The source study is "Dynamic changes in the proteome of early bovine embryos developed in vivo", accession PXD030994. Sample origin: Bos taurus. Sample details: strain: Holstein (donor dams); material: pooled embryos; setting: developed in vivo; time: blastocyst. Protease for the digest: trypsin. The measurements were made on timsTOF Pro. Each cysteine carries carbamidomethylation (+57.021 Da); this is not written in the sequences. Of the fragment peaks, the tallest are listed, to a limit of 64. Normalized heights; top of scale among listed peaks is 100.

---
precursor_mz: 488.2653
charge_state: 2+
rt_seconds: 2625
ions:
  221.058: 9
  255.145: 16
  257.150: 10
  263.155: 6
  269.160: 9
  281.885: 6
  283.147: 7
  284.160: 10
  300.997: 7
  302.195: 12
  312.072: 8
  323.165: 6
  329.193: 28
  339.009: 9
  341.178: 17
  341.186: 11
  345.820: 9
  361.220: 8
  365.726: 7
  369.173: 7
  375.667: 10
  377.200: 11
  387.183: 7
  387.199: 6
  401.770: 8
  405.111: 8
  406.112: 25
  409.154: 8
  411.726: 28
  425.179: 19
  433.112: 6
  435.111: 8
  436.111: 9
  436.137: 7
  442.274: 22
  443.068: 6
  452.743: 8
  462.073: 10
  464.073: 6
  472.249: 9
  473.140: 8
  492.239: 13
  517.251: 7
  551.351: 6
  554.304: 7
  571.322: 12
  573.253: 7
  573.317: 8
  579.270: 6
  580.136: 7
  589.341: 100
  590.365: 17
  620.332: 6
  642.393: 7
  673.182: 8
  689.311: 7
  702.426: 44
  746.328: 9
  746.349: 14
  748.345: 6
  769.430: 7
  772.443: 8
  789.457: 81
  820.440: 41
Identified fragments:
ion	m/z
y3	329.19
y4	442.27
y5	589.34
y6	702.43
y7	789.46
b4	387.18
y2-17	255.15
b4-18	369.17
Peptide: GESLFLGPR
Confidence in the match: confident
Chemical formula: C44H70N12O13
Mass error: -2.5 ppm
Share of listed intensity explained: 36%
Cleavages seen: 5 of 8
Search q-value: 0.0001
Taxon: Bos taurus
Precursor neutral mass: 974.516 Da
Stretches of unproven order: G1-E2, G7-R9